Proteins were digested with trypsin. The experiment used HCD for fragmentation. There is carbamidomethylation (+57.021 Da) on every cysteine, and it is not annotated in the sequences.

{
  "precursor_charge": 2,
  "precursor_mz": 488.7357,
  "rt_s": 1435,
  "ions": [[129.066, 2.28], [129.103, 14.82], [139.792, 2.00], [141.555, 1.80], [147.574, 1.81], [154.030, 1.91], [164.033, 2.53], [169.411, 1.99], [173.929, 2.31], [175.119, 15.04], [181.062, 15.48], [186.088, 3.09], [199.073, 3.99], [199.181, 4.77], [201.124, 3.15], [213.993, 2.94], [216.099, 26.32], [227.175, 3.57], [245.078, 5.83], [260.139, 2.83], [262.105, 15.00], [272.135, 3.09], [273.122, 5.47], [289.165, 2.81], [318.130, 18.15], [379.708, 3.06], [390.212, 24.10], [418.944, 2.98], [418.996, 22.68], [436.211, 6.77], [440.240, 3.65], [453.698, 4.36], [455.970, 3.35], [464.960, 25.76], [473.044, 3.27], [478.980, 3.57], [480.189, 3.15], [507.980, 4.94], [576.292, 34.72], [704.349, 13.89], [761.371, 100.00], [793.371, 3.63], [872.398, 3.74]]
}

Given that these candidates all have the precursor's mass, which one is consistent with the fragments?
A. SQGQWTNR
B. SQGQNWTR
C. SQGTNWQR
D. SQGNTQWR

Best fit: A
b and y ions matched in the spectrum: 8 for A, 6 for B, 5 for C and 5 for D.

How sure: firm, 99%
Annotation:
m/z 761.371: y6
m/z 576.292: y4
m/z 216.099: b2
m/z 390.212: y3
m/z 175.119: y1
m/z 704.349: y5
m/z 436.211: y7-H2O^2+
m/z 273.122: b3
m/z 199.073: b2-NH3
m/z 872.398: y7-NH3
m/z 186.088: int(QG)
m/z 272.135: y2-NH3
m/z 289.165: y2